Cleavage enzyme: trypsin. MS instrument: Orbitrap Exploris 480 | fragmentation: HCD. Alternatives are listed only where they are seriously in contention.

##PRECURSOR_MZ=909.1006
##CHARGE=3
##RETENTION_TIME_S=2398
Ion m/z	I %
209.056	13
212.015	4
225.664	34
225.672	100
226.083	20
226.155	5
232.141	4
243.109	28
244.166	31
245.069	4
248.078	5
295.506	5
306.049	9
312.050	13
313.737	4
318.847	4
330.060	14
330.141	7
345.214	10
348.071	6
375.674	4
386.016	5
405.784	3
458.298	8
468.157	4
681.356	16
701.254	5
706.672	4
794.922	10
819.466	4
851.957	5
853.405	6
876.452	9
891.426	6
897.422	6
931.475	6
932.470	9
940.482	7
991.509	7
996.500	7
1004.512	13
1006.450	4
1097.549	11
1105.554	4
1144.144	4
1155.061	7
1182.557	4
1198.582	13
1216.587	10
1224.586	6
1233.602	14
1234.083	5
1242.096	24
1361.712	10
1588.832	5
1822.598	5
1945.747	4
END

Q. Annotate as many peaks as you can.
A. 226.083 b2-NH3+; 226.155 y2-H2O+; 243.109 b2+; 244.166 y2+; 330.141 b3+; 345.214 y3+; 458.298 y4+; 681.356 y12++; 701.254 b6-NH3+; 794.922 y14++; 819.466 y7+; 876.452 y15++; 931.475 y16-H2O++; 940.482 y16++; 991.509 y9+; 1004.512 y17++; 1097.549 y18++; 1105.554 y10+; 1155.061 y19++; 1198.582 y20++; 1216.587 y11-NH3+; 1233.602 y11+; 1242.096 y21++; 1361.712 y12+; 1588.832 y14+

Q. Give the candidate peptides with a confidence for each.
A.
#1 NQSSDWQQYNIKQNGDDFVLTPK 99%